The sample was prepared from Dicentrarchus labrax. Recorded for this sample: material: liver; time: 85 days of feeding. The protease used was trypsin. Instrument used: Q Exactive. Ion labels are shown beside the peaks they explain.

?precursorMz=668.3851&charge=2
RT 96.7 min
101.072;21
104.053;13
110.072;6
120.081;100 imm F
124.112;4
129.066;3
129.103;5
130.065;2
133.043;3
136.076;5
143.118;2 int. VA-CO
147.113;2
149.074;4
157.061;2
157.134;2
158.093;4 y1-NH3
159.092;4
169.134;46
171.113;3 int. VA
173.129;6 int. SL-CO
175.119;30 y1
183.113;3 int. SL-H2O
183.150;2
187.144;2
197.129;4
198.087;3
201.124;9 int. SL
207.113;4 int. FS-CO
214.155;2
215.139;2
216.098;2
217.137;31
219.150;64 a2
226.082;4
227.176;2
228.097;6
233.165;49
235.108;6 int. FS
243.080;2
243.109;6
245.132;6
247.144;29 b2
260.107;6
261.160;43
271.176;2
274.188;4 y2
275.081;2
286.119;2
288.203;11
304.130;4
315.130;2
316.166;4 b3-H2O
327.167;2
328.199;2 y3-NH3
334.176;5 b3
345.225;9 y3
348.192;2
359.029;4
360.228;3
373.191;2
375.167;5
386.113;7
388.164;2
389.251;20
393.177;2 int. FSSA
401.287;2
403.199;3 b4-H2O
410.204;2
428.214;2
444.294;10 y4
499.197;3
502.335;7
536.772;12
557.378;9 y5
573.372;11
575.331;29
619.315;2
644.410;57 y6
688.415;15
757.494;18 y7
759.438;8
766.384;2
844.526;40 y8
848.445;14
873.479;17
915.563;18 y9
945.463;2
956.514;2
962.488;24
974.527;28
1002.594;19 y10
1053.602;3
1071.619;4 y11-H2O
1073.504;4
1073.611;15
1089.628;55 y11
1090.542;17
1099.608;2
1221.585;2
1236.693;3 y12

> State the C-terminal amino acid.
Arginine, R.

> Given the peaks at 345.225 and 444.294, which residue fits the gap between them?
The residue mass of valine (V) is 99.068, which matches the gap of 99.069.

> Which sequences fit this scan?
- VFSSASLSLVAVR | confident, 99%
Likely also present: LMQNC(+57.02)LWTLR, 2+, precursor 667.84. Ions: b2 (245.13); y2 (288.20); b3 (373.19); y3 (389.25); y4 (575.33); y5 (688.42); y6 (848.45); y7 (962.49); y8 (1090.54); y9 (1221.59)